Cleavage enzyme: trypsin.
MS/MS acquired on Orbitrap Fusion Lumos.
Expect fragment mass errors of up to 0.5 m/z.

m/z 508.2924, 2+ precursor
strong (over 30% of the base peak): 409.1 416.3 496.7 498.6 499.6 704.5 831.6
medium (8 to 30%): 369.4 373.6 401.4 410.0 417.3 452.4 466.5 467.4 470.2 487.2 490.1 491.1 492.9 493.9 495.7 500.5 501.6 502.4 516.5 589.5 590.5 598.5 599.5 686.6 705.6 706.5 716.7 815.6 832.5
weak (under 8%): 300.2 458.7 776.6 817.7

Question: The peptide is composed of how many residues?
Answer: 9 residues in total.

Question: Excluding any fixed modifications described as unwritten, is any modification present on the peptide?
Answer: None to report.

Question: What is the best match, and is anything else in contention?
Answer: LADSLVELR, probable, 90%

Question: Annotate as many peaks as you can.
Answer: y4 = 516.5, y7 = 831.6, y7^2 = 416.3, b3 = 300.2, b6 = 599.5, b4-18 = 369.4, y7 13C = 832.5

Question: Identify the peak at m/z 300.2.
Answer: mz=300.2; ion=b3; description=the first 3 residues (LAD), charge 1+

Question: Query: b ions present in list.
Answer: b3 and b6.

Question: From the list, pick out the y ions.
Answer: y4 and y7.